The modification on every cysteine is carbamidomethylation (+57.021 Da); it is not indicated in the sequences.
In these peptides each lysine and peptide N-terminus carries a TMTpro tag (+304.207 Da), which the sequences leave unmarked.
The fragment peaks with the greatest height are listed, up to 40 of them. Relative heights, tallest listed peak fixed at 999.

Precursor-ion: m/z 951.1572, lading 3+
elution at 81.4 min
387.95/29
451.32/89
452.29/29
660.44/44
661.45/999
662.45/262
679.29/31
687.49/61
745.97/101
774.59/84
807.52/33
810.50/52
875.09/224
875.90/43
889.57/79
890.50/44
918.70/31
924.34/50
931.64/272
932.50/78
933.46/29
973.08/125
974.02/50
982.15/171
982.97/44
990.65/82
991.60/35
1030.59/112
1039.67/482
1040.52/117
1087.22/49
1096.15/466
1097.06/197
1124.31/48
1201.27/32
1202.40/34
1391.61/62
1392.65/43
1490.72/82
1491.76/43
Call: M(+15.99)VQQCCTYVEEITDLPIK, probability 99%
Chemical formula: C111[13C]14H205N25[15N]4O39S3
Monoisotopic mass: 2850.4463 Da
Error: +1.2 ppm
Share of listed intensity explained: 82%
Bonds covered: 12 of 17
Protein: 26S proteasome non-ATPase regulatory subunit 12 (PSMD12, O00232)
Ions assigned: {"387.95": "y4^2+", "451.32": "y1", "452.29": "b1", "661.45": "y3", "662.45": "y3 isotope", "679.29": "b3", "745.97": "b9^2+", "774.59": "y4", "807.52": "b4", "810.50": "b10^2+", "875.09": "b11^2+", "889.57": "y5", "890.50": "y5 isotope", "931.64": "b12^2+", "973.08": "b13-18^2+", "982.15": "b13^2+", "990.65": "y6", "991.60": "y6 isotope", "1030.59": "b14-18^2+", "1039.67": "b14^2+", "1096.15": "b15^2+", "1391.61": "b8", "1392.65": "b8 isotope", "1490.72": "b9", "1491.76": "b9 isotope"}

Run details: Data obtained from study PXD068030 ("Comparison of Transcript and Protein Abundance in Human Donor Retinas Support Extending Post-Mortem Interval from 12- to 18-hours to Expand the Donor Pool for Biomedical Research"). This sample is of Homo sapiens origin. The sample: material: retina (macular punch inferior to fovea); mixed in multiplex: post-mortem interval 12 h and 18 h, 7 donors; fraction: high pH fraction 22% acetonitrile. Digestion of the proteins employed trypsin. Fragmentation: CID; instrument: Orbitrap Eclipse. Fragment masses are of low resolution, good to about 0.5 m/z.